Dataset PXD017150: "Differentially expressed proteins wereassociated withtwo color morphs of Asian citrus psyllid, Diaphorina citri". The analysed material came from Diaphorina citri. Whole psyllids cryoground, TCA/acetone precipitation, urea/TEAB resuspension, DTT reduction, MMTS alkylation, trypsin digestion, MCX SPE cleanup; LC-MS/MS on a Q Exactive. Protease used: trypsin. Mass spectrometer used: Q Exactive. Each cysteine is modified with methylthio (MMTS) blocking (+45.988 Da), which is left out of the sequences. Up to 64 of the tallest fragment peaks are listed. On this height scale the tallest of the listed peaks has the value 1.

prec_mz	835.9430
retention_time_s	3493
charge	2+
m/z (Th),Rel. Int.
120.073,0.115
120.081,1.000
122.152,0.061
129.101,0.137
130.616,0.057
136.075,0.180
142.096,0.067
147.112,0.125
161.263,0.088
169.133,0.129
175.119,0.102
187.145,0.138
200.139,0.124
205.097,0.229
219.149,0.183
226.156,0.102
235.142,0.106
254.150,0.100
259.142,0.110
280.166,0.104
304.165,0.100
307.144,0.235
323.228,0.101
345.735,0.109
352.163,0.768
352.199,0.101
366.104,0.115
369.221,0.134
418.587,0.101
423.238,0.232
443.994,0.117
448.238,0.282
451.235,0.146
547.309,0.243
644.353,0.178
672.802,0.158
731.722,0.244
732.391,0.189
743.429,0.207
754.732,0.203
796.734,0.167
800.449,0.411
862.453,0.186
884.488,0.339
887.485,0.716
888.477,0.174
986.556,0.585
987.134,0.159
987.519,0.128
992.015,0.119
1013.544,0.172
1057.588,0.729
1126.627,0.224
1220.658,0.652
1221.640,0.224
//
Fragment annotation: [(147.11, "y1"), (448.24, "y4"), (547.31, "y5"), (743.43, "y7"), (800.45, "y8"), (887.49, "y9"), (986.56, "y10"), (1057.59, "y11"), (1220.66, "y12"), (205.10, "b2"), (352.16, "b3"), (451.24, "b4"), (129.10, "y1-H2O"), (423.24, "a4"), (254.15, "internal GPV"), (304.17, "internal GFV"), (120.08, "Imm-F"), (136.08, "Imm-Y")]
Sequence: FGFVYAVSGPVVTAEK (99%)
Mods: none; Elemental formula: C80H119N17O22; Source protein: H(+)-transporting two-sector ATPase (LOC103507511, A0A1S3CY29); Stretches of unproven order: F1-G2, P10-V11, T13-E15